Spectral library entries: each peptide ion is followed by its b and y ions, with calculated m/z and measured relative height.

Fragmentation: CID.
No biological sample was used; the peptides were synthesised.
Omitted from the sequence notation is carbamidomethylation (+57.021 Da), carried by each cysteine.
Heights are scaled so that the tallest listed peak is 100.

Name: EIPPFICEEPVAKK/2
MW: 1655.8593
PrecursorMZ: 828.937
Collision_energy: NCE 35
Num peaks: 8
542.366 1 y5
707.874 100 y12(2+)
764.416 2 y13(2+)
800.451 3 y7
960.482 2 y8
1073.566 1 y9
1317.687 2 y11
1414.740 1 y12

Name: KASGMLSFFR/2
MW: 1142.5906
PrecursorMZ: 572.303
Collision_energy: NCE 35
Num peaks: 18
175.119 3 y1
200.139 9 b2
287.171 2 b3
322.187 3 y2
344.193 2 b4
469.256 13 y3
475.233 8 b5
508.255 2 y9(2+)
556.288 30 y4
588.317 8 b6
669.372 31 y5
675.349 5 b7
800.412 12 y6
822.418 4 b8
857.434 26 y7
944.466 100 y8
969.486 7 b9
1015.503 98 y9

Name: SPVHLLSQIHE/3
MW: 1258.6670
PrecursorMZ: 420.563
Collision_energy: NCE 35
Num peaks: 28
148.060 4 y1
185.092 9 b2
199.605 5 y3(2+)
211.113 3 b4(2+)
263.635 3 y4(2+)
267.655 9 b5(2+)
284.160 1 b3
285.119 9 y2
307.151 14 y5(2+)
324.197 43 b6(2+)
363.693 9 y6(2+)
367.713 8 b7(2+)
398.203 18 y3
431.743 3 b8(2+)
488.285 13 b9(2+)
526.262 13 y4
534.303 24 b5
538.298 70 y9(2+)
556.814 20 b10(2+)
586.825 41 y10(2+)
613.294 100 y5
647.388 9 b6
726.378 13 y6
734.420 1 b7
839.462 7 y7
862.478 1 b8
975.562 3 b9
976.521 1 y8

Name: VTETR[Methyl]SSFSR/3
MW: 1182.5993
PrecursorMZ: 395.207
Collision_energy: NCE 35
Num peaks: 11
201.123 12 b2
301.169 2 b5(2+)
344.685 1 b6(2+)
377.204 1 y6(2+)
388.201 1 b7(2+)
409.219 2 y3
427.728 10 y7(2+)
492.249 100 y8(2+)
496.251 1 y4
542.773 63 y9(2+)
583.283 1 y5

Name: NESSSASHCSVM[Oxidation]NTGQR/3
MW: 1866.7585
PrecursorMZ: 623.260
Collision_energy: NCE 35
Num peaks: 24
244.093 12 b2
331.125 2 b3
360.199 4 y3
361.666 2 y6(2+)
400.662 2 b8(2+)
461.247 3 y4
524.193 1 b10(2+)
534.732 2 y9(2+)
573.728 5 b11(2+)
575.290 7 y5
576.226 2 b6
603.261 3 y10(2+)
646.777 4 y11(2+)
647.245 7 b12(2+)
682.296 6 y12(2+)
704.267 2 b13(2+)
722.325 10 y6
725.812 12 y13(2+)
754.791 6 b14(2+)
769.328 26 y14(2+)
812.844 100 y15(2+)
821.393 2 y7
847.331 2 b16(2+)
877.365 1 y16(2+)

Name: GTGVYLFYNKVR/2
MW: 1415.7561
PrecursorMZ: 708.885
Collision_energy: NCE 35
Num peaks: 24
216.098 1 b3
274.187 6 y2
315.166 5 b4
402.282 6 y3
413.732 4 y6(2+)
470.274 5 y7(2+)
478.230 6 b5
516.325 21 y4
551.806 40 y8(2+)
591.314 4 b6
601.340 12 y9(2+)
621.830 2 b11(2+)
629.851 33 y10(2+)
679.389 59 y5
680.375 25 y11(2+)
738.382 2 b7
826.457 100 y6
901.445 1 b8
939.541 66 y7
1015.488 1 b9
1102.604 75 y8
1143.583 3 b10
1242.652 8 b11
1258.694 3 y10

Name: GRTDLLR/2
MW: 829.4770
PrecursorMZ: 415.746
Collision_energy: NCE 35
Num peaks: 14
175.119 65 y1
214.130 8 b2
258.661 3 y4(2+)
272.148 5 b5(2+)
288.203 10 y2
315.178 5 b3
328.690 3 b6(2+)
387.235 9 y6(2+)
401.287 100 y3
430.204 74 b4
516.314 13 y4
543.289 23 b5
617.362 28 y5
656.373 48 b6

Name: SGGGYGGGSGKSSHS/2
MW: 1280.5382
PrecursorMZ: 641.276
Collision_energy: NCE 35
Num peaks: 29
243.109 7 y2
259.104 3 b4
330.141 4 y3
373.675 2 y8(2+)
417.173 13 y4
422.167 12 b5
430.696 12 y10(2+)
433.194 3 b11(2+)
479.188 4 b6
512.228 16 y11(2+)
536.210 4 b7
540.739 15 y12(2+)
545.268 9 y5
569.250 44 y13(2+)
588.755 100 b14(2+)
593.231 7 b8
597.760 51 y14(2+)
602.289 25 y6
680.263 5 b9
689.321 10 y7
737.285 2 b10
746.343 19 y8
803.364 34 y9
860.386 74 y10
865.380 11 b11
952.412 6 b12
1023.449 6 y11
1039.444 20 b13
1080.470 2 y12

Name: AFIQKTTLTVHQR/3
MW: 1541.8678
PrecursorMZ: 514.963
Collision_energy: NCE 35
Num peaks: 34
175.119 4 y1
219.113 19 b2
220.622 12 y3(2+)
270.156 4 y4(2+)
294.679 1 b5(2+)
303.178 14 y2
320.680 8 y5(2+)
332.197 6 b3
377.222 6 y6(2+)
395.727 2 b7(2+)
427.746 4 y7(2+)
440.236 43 y3
452.269 3 b8(2+)
460.255 4 b4
478.270 22 y8(2+)
502.792 24 b9(2+)
539.305 20 y4
542.317 25 y9(2+)
552.327 1 b10(2+)
588.350 6 b5
606.346 30 y10(2+)
620.856 8 b11(2+)
640.353 28 y5
662.888 100 y11(2+)
684.885 2 b12(2+)
689.398 4 b6
736.423 6 y12(2+)
753.437 5 y6
790.446 5 b7
854.484 3 y7
903.530 5 b8
955.532 5 y8
1004.578 3 b9
1103.646 2 b10

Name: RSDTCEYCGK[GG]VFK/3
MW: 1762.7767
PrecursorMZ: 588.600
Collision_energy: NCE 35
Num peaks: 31
244.140 5 b2
294.181 18 y2
318.197 9 y4(2+)
346.708 6 y5(2+)
359.167 14 b3
375.148 8 b6(2+)
393.250 15 y3
426.723 28 y6(2+)
456.679 17 b7(2+)
460.215 26 b4
508.255 45 y7(2+)
536.695 11 b8(2+)
565.206 13 b9(2+)
572.776 11 y8(2+)
620.246 25 b5
635.388 10 y4
652.792 4 y9(2+)
686.274 15 b10(2+)
692.409 81 y5
703.316 13 y10(2+)
735.809 13 b11(2+)
749.288 100 b6
760.829 4 y11(2+)
804.345 3 y12(2+)
809.343 23 b12(2+)
852.440 73 y6
912.352 42 b7
1015.503 20 y7
1072.382 15 b8
1129.404 3 b9
1144.546 4 y8

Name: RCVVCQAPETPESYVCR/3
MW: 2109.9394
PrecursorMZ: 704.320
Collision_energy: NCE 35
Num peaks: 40
258.142 1 b4(2+)
335.150 5 y2
338.157 2 b5(2+)
402.186 5 b6(2+)
407.182 2 y6(2+)
416.207 3 b3
434.218 5 y3
437.705 41 b7(2+)
455.708 16 y7(2+)
486.231 5 b8(2+)
506.232 12 y8(2+)
515.276 11 b4
550.752 8 b9(2+)
597.281 8 y4
601.276 34 b10(2+)
619.280 100 y10(2+)
649.803 5 b11(2+)
654.798 10 y11(2+)
675.307 9 b5
684.313 20 y5
714.324 2 b12(2+)
718.827 2 y12(2+)
757.840 5 b13(2+)
798.843 7 y13(2+)
803.365 11 b6
813.356 5 y6
839.372 8 b14(2+)
848.377 3 y14(2+)
874.402 63 b7
888.906 11 b15(2+)
897.911 1 y15(2+)
910.409 44 y7
968.921 5 b16(2+)
971.455 1 b8
977.926 2 y16(2+)
1011.456 7 y8
1100.498 3 b9
1140.499 2 y9
1201.545 8 b10
1237.552 29 y10

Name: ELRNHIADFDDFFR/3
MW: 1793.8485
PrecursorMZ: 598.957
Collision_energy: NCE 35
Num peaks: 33
175.119 3 y1
235.132 2 y3(2+)
243.134 2 b2
322.187 3 y2
325.672 31 b5(2+)
382.214 58 b6(2+)
399.235 3 b3
417.733 27 b7(2+)
423.693 3 y6(2+)
469.256 22 y3
475.246 46 b8(2+)
481.206 3 y7(2+)
513.278 4 b4
516.725 5 y8(2+)
548.780 7 b9(2+)
573.267 20 y9(2+)
584.283 34 y4
606.294 8 b10(2+)
641.796 3 y10(2+)
650.337 79 b5
663.807 27 b11(2+)
698.818 3 y11(2+)
699.310 27 y5
737.341 7 b12(2+)
763.421 10 b6
776.868 12 y12(2+)
810.876 5 b13(2+)
833.410 3 y13(2+)
834.458 6 b7
846.378 33 y6
961.405 45 y7
1032.442 100 y8
1145.526 3 y9

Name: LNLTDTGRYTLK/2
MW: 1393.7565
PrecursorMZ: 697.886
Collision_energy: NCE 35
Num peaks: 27
228.134 27 b2
260.197 7 y2
341.218 12 b3
361.245 5 y3
419.743 12 y7(2+)
442.266 6 b4
477.256 3 y8(2+)
517.767 2 b9(2+)
524.308 10 y4
527.780 21 y9(2+)
557.293 16 b5
568.291 6 b10(2+)
584.322 43 y10(2+)
624.833 8 b11(2+)
641.344 48 y11(2+)
658.341 5 b6
680.409 32 y5
737.430 21 y6
838.478 100 y7
871.463 11 b8
953.505 48 y8
1034.526 10 b9
1054.553 61 y9
1135.574 27 b10
1167.637 21 y10
1248.658 45 b11
1281.680 1 y11